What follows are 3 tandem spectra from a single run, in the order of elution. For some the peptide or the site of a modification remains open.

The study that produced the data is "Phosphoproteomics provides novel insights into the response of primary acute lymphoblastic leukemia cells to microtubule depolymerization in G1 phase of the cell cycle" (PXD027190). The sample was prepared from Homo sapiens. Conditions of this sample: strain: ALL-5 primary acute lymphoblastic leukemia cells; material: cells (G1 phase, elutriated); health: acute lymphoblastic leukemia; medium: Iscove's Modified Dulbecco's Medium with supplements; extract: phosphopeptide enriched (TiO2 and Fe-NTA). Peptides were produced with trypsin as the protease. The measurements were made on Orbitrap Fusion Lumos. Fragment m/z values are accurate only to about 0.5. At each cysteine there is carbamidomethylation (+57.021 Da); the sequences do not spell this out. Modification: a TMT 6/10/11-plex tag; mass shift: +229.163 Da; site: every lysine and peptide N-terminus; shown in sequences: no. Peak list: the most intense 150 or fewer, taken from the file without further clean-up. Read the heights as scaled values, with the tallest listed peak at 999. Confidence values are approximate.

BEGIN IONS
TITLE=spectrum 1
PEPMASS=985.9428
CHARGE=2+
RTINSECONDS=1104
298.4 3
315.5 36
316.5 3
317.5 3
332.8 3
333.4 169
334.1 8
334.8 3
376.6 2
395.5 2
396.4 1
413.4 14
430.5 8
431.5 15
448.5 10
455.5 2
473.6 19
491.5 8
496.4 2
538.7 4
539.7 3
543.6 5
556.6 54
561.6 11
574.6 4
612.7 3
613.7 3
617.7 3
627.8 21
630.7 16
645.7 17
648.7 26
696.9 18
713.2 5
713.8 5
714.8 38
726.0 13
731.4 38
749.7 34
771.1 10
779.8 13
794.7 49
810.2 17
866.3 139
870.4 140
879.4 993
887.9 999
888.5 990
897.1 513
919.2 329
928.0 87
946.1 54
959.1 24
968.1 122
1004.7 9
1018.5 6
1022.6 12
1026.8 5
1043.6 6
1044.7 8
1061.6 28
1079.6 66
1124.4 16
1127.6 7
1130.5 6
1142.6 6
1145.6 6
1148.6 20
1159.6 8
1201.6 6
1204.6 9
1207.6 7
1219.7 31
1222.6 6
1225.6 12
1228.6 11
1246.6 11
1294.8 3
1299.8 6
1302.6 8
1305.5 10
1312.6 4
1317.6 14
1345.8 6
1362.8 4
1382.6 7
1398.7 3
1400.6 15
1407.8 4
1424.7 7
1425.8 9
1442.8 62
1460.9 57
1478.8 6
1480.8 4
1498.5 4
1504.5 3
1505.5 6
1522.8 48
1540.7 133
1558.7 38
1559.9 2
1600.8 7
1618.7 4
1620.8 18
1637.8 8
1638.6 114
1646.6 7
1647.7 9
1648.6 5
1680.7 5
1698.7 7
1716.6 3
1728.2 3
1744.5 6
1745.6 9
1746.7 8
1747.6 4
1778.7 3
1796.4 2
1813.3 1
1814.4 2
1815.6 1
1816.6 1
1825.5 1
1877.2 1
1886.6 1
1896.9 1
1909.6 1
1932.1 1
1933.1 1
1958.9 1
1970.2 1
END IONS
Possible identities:
#1 SRT[+79.9663]AS[+79.9663]GSSVTSLDGTR (prob. 60%)
#2 S[+79.9663]RTAS[+79.9663]GSSVTSLDGTR (prob. 25%)
The doubt is over which residue is modified.
Source protein: Protein NDRG1 (NDRG1, Q92597); Protein's organism: Homo sapiens; Neutral mass: 1969.871 Da
Fragment matches under the best match: 333.4 is y(3) | 1540.7 is b(13)-H3PO4 | 1638.6 is b(13) | 1079.6 is y(11) | 556.6 is b(3)-H3PO4 | 794.7 is b(5)-H3PO4 | 731.4 is y(7)-H2O | 315.5 is y(3)-H2O | 1219.7 is y(13)-H3PO4 | 1061.6 is y(11)-H2O | 648.7 is y(6) | 1148.6 is y(12)-H3PO4

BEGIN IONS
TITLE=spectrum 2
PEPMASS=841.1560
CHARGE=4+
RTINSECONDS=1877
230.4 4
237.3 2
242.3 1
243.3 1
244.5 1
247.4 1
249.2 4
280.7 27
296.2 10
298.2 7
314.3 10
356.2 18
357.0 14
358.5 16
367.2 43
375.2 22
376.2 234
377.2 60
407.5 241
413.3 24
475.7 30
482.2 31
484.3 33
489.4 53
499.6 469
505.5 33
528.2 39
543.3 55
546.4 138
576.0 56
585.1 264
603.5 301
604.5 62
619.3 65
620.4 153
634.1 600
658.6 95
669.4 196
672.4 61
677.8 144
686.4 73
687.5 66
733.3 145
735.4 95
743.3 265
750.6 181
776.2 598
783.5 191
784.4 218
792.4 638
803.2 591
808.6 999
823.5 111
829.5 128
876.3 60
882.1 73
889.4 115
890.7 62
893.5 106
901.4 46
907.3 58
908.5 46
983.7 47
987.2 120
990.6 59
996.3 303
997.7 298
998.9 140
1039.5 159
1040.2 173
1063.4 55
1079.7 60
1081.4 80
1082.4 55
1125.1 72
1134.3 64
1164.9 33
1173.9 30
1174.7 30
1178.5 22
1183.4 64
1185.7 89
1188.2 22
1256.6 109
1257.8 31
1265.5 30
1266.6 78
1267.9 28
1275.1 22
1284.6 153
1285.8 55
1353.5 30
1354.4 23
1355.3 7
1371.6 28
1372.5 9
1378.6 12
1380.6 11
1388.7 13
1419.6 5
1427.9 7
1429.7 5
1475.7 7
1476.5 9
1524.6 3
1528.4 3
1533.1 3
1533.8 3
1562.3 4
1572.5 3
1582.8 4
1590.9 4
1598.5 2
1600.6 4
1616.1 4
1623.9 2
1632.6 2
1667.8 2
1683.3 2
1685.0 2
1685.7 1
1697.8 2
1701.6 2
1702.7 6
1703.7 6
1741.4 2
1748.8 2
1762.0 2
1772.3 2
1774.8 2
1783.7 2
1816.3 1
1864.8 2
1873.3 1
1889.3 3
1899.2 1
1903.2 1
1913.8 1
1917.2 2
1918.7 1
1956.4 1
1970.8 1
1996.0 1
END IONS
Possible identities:
#1 M[+15.9949]QNNSS[+79.9663]PSISPNTSFTSDGSPSPLGGIK (prob. 55%)
#2 M[+15.9949]QNNSSPS[+79.9663]ISPNTSFTSDGSPSPLGGIK (prob. 20%)
#3 M[+15.9949]QNNS[+79.9663]SPSISPNTSFTSDGSPSPLGGIK (prob. 15%)
#4 M[+15.9949]QNNSSPSIS[+79.9663]PNTSFTSDGSPSPLGGIK (prob. 5%)
The doubt is over which residue is modified.
Source protein: 5'-3' exoribonuclease 2 (XRN2, Q9H0D6); Protein's organism: Homo sapiens; Neutral mass: 3360.595 Da
Fragment matches under the best match: 499.6 is y(8) 2+ | 996.3 is y(18) 2+ | 603.5 is y(4) | 997.7 is y(8) | 407.5 is y(6) 2+ | 376.2 is y(1) | 1039.5 is y(19) 2+ | 1284.6 is b(9) | 733.3 is b(4) | 546.4 is y(3) | 987.2 is y(18)-H2O 2+ | 889.4 is b(6)-H3PO4 | 1256.6 is y(11) | 619.3 is b(3) | 1134.3 is b(20)-H3PO4 2+ | 604.5 is y(4) 13C | 672.4 is y(12) 2+ | 1285.8 is b(9) 13C | 489.4 is y(2) | 1257.8 is y(11) 13C | 1353.5 is b(10)-H2O | 1371.6 is b(10) | 1354.4 is b(10)-H2O 13C | 1188.2 is y(22) 2+ | 1372.5 is b(10) 13C

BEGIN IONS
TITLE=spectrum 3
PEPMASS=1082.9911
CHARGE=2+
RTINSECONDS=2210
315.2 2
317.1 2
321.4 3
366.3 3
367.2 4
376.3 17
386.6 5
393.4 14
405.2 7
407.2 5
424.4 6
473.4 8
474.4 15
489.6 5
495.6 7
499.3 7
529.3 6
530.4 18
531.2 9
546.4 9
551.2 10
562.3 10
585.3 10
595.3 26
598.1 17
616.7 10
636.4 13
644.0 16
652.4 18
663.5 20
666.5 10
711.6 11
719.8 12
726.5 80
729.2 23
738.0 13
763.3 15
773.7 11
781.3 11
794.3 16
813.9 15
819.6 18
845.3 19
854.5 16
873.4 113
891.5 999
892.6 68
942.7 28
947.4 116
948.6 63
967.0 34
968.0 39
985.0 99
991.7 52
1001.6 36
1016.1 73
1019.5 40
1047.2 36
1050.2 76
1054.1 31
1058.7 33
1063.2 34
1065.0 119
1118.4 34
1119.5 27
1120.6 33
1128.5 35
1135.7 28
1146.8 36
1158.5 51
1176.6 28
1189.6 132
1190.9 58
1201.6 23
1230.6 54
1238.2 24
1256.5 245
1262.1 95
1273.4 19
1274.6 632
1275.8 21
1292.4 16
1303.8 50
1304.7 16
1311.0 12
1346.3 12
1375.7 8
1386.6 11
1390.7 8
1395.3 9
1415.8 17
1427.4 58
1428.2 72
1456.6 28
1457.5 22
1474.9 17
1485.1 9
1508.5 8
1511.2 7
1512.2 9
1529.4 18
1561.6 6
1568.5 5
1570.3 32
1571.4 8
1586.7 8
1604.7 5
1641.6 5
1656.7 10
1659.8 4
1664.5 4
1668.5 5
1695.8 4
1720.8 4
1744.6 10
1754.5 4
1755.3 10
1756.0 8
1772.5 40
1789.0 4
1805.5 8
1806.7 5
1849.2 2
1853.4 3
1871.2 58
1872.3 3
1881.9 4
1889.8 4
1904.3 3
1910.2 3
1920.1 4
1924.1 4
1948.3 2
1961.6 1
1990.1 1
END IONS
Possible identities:
#1 STGSTSS[+79.9663]QTQPGTGWVQF (prob. 45%)
#2 STGSTS[+79.9663]SQTQPGTGWVQF (prob. 40%)
#3 STGS[+79.9663]TSSQTQPGTGWVQF (prob. 5%)
The doubt is over which residue is modified.
Source protein: Adaptin ear-binding coat-associated protein 2 (NECAP2, Q9NVZ3); Protein's organism: Homo sapiens; Neutral mass: 2163.968 Da
Fragment matches under the best match: 891.5 is y(8) | 1274.6 is b(10) | 1256.5 is b(10)-H2O | 947.4 is b(8)-H3PO4 | 873.4 is y(8)-H2O | 892.6 is y(8) 13C | 948.6 is b(8)-H3PO4 13C | 1230.6 is y(11)-H2O | 1019.5 is y(9) | 1001.6 is y(9)-H2O | 1128.5 is b(9)-H2O | 1118.4 is a(9) | 1120.6 is y(10) | 1176.6 is b(10)-H3PO4